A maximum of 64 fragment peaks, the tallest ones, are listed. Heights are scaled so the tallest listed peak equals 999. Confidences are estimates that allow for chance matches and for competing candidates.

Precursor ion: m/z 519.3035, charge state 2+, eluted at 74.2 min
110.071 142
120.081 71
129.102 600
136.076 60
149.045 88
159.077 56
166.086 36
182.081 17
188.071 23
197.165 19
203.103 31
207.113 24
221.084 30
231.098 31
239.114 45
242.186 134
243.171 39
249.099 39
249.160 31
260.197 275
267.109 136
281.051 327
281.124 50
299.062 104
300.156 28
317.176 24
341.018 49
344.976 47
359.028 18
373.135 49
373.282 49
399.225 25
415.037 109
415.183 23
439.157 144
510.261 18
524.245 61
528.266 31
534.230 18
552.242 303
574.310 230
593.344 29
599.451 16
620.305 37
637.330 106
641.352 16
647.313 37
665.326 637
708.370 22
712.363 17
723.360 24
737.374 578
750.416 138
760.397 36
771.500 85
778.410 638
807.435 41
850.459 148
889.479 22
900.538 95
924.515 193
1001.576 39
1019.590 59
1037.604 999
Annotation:
- 110.071: imm. H
- 239.114: a2
- 242.186: y2-H2O
- 243.171: y2-NH3
- 249.099: b2-H2O
- 260.197: y2
- 267.109: b2
- 373.282: y3
- 399.225: int GDII
- 415.183: int EGDI
- 439.157: b4
- 524.245: a5
- 534.230: b5-H2O
- 552.242: b5
- 599.451: y5
- 637.330: a6
- 647.313: b6-H2O
- 665.326: b6
- 750.416: a7
- 760.397: b7-H2O
- 771.500: y7
- 778.410: b7
- 889.479: b8-NH3
- 900.538: y8
- 1037.604: prec
Interpretation: HEGDIILKI
Assignment confidence: high
Alternatives: none close
Mods: none | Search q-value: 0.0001 | Protein's organism: Homo sapiens | Observed mass: 1036.592 Da | Stretches of unproven order: G3-D4, K8-I9
Likely also present: GEIYGRVGW/2 at m/z 518.77, with b3 300.156, y5 574.310, y6 737.374, y7 850.459

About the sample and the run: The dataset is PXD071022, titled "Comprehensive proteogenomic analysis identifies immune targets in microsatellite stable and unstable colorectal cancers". The sample originates from Homo sapiens. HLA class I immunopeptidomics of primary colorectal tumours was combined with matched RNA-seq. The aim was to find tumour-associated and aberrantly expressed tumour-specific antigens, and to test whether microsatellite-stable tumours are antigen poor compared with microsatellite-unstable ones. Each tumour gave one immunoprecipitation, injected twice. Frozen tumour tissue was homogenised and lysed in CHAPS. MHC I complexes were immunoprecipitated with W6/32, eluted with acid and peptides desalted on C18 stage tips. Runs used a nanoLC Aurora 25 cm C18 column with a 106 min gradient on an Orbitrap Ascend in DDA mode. Experimental condition: material: primary tumor tissue (sigmoid colon); clinical group: colon adenocarcinoma; extract: HLA class I peptides (W6/32 immunoprecipitation). The peptides went into the measurement without being digested by a protease. Instrument of acquisition: Orbitrap Ascend.